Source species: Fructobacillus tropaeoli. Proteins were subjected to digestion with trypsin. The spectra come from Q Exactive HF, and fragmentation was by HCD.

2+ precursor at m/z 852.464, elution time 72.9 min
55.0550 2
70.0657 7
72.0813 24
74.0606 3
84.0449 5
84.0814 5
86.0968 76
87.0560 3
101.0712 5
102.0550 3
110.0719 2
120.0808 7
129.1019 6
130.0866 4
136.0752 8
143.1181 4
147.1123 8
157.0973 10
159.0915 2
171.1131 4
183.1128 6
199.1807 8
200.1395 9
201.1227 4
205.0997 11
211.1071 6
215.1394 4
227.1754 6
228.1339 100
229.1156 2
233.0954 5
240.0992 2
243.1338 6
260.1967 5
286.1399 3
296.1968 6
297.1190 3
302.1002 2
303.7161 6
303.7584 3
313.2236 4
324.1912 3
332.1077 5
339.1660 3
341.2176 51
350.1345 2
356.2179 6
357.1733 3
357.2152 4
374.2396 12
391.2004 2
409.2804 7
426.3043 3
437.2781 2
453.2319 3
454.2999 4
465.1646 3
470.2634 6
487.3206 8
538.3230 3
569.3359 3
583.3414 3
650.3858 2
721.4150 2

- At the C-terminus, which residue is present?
  K = lysine.

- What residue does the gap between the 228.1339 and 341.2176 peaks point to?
  Observed difference: 113.0837. Matching residue: leucine or isoleucine (L/I). Residue mass: 113.0841.

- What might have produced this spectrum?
  LNLLEVADDAYLNLK (0.99)

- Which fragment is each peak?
  y1 (147.1123), y2 (260.1967), y3 (374.2396), y4 (487.3206), y5 (650.3858), y6 (721.4150), b2 (228.1339), b3 (341.2176), b4 (454.2999), b5 (583.3414), y1-H2O (129.1019), y1-NH3 (130.0866), y3-NH3 (357.2152), b2-NH3 (211.1071), b3-NH3 (324.1912), b4-NH3 (437.2781), a2 (200.1395), a3 (313.2236), a4 (426.3043), internal VA-CO (143.1181), internal VA (171.1131), internal LL-CO (199.1807), internal EV-CO (201.1227), internal LE-CO (215.1394), internal LL (227.1754), internal EV (229.1156), internal LE (243.1338), internal VAD (286.1399), internal ADD (302.1002), internal DAY (350.1345), internal LLE (356.2179), internal NLLE (470.2634), imm. V (72.0813), imm. E-H2O (84.0449), imm. K-NH3 (84.0814), imm. L/I (86.0968), imm. N (87.0560), imm. E (102.0550), imm. Y (136.0752)

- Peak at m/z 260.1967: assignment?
  m/z 260.1967 corresponds to y2, i.e. the last 2 residues (LK), charge 1+.

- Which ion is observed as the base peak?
  m/z 228.1339 is due to b2, that is, the first 2 residues (LN), charge 1+.

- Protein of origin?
  Heat-inducible transcription repressor HrcA (hrcA, A0A3F3HBF9), residues 239 to 253.